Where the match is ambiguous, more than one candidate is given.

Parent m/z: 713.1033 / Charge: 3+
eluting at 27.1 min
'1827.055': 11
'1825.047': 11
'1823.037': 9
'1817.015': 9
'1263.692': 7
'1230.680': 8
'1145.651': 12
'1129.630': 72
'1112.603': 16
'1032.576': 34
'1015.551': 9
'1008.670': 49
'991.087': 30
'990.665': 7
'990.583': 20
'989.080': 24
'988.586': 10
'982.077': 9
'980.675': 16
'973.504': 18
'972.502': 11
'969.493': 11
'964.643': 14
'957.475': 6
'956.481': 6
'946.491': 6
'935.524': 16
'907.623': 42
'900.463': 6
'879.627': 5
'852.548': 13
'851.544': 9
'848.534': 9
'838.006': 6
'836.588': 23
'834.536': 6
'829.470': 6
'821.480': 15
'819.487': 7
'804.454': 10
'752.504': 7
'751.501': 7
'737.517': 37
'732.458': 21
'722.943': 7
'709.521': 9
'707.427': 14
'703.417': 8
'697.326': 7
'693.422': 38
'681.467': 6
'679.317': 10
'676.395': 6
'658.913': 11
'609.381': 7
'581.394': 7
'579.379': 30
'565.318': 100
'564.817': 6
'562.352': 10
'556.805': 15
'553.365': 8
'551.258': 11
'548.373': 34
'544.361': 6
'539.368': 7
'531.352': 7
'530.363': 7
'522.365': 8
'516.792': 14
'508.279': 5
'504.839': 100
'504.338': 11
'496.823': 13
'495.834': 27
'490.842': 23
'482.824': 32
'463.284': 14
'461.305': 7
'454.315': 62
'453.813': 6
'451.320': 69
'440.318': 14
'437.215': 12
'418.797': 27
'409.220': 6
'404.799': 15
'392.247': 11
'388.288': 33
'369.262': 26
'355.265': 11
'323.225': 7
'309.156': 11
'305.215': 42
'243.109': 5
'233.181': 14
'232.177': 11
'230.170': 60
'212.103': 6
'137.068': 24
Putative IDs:
1) (tmtpro)-K(tmtpro)VATPPNQNQK(tmtpro): 0.99
Modifications: a TMTpro tag on the N-terminus, a TMTpro tag on K1 and a TMTpro tag on K11
Chemical formula: C76[13C]21H164N20[15N]6O26
Mass error: +2.1 ppm
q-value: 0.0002
Protein match: Transmembrane protein 214 (TMEM214, Q6NUQ4)
Residues the ladder does not order: none
Interpreted peaks: 212.10 is int PN; 243.11 is int NQ; 305.22 is tag ion; 309.16 is int PPN; 369.26 is b1++; 418.80 is b2++; 437.22 is int PPNQ; 451.32 is y1; 454.32 is b3++; 495.83 is b4-H2O++; 504.84 is b4++; 508.28 is y6-NH3++; 516.79 is y6++; 544.36 is b5-H2O++; 551.26 is int PPNQN; 553.37 is b5++; 556.81 is y7-NH3++; 562.35 is y2-NH3; 565.32 is y7++; 579.38 is y2; 658.91 is b7++; 676.40 is y3-NH3; 679.32 is int PPNQNQ; 693.42 is y3; 707.43 is prec-NH3+++; 709.52 is a1; 722.94 is b8++; 737.52 is b1; 804.45 is y4-NH3; 821.48 is y4; 836.59 is b2; 879.63 is a3; 907.62 is b3; 935.52 is y5; 980.68 is a4; 990.67 is b4-H2O; 1008.67 is b4; 1015.55 is y6-NH3; 1032.58 is y6; 1112.60 is y7-NH3; 1129.63 is y7; 1230.68 is y8

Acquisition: The sample: organism: Homo sapiens; influenza A virus; strain: A549; material: cells; fraction: F13. Digestion protease: trypsin. Fragmentation technique: HCD.